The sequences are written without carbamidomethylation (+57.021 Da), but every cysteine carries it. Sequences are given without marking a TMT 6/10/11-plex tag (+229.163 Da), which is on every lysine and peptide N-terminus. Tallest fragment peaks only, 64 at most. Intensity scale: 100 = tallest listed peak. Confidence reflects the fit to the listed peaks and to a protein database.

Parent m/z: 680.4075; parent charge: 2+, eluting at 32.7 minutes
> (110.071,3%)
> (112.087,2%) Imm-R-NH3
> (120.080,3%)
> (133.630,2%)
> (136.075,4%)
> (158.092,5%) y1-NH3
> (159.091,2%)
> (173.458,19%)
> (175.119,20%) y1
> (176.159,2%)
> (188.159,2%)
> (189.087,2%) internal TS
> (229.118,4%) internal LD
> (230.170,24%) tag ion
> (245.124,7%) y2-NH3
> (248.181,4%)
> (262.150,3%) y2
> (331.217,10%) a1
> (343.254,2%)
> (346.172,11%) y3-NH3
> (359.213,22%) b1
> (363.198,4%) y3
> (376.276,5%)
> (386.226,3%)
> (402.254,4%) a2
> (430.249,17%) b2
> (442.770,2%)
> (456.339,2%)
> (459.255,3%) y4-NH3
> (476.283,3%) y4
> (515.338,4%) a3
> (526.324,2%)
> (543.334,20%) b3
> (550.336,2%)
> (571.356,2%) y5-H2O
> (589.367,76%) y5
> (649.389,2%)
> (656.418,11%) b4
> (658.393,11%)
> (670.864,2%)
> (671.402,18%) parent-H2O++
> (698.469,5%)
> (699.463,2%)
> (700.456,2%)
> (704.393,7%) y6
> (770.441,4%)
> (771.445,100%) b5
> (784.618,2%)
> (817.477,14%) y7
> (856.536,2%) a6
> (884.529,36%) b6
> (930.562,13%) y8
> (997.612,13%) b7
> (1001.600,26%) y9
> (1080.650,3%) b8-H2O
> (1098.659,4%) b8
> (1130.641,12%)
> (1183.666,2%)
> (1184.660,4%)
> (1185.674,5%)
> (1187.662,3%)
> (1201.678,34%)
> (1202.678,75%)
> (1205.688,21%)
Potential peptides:
1. EAILDIITSR (confident)
Formula: C57[13C]4H107N14[15N]O19 | Calculated mass: 1358.7972 Da | Matched intensity: 67% | Cleavages seen: 9 of 9 | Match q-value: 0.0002 | Protein: Annexin A6 (ANXA6, P08133) | Position in protein: 41-50 | Measured neutral mass: 1358.800 Da

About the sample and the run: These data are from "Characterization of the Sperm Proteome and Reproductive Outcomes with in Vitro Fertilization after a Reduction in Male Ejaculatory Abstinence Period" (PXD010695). Material from Homo sapiens was analysed. Conditions of this sample: material: sperm from semen; clinical group: normal. Protease for the digest: trypsin. Mass spectrometer: Orbitrap Fusion. Fragmentation method: HCD.